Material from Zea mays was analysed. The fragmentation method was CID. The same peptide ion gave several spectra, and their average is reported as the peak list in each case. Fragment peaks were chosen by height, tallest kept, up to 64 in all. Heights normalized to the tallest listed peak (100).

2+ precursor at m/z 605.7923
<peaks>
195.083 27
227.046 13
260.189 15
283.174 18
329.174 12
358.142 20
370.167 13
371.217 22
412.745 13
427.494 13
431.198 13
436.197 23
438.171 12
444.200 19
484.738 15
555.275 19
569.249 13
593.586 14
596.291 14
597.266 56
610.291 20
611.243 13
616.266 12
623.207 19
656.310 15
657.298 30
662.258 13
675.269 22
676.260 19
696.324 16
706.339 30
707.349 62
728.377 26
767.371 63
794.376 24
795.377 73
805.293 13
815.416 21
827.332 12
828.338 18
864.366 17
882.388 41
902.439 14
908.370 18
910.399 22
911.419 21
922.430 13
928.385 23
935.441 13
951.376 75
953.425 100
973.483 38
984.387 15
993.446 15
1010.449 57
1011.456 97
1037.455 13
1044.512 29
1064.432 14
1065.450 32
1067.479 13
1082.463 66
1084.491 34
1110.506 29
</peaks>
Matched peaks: 260.189 [y2], 329.174 [b3], 371.217 [y3-H2O], 444.200 [b4], 597.266 [prec-NH3++], 675.269 [b6], 676.260 [b6 isotope], 696.324 [y5], 767.371 [y6], 805.293 [b7-NH3], 864.366 [y7-H2O], 882.388 [y7], 935.441 [y8-H2O], 951.376 [b8], 953.425 [y8], 1064.432 [b9], 1065.450 [y9-NH3], 1082.463 [y9]
Proposed peptide: KEADAC[Carbamidomethyl]FEIK
Chance of being right: 99%
Calculated mass: 1209.5700 Da